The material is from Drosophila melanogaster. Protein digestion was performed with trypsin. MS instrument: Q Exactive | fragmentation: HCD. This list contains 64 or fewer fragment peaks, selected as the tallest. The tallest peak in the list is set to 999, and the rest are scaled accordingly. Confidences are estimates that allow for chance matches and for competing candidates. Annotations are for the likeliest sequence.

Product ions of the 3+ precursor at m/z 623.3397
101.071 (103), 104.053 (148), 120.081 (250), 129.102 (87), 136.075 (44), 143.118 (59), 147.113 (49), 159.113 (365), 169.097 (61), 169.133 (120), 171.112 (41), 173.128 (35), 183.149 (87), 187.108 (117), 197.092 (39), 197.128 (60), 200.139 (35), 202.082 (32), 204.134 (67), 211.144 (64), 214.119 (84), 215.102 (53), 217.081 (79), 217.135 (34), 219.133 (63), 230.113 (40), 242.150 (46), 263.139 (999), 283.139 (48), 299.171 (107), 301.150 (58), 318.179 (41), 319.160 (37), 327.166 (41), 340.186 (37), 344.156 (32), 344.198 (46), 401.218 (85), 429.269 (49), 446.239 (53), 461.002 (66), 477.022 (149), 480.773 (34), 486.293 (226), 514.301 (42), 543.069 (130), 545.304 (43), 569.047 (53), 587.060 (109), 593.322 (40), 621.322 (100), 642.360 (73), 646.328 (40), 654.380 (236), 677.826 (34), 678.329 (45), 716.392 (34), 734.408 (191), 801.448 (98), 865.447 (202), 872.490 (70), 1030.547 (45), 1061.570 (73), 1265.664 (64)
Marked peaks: 263.139 [y2], 621.322 [b5], 734.408 [b6], 865.447 [b7], 1061.570 [b9], 1265.664 [b11], 344.198 [y3-H2O], 716.392 [b6-H2O], 299.171 [GIQ internal], 318.179 [FGI internal], 401.218 [PVFG internal], 446.239 [FGIQ internal], 514.301 [PVFGI internal], 642.360 [PVFGIQ internal], 101.071 [Imm-Q], 104.053 [Imm-M], 120.081 [Imm-F], 136.075 [Imm-Y]
Peptide call: KYETVIMPVFGIQVPF, probability 0.90
Modifications: none
Formula: C91H138N18O22S
Bonds covered: 6 of 15
Protein: FACT complex subunit spt16 (dre4, Q8IRG6)
Position in protein: 540-555
Protein's organism: Drosophila melanogaster
Cleavage: one end was not made by the enzyme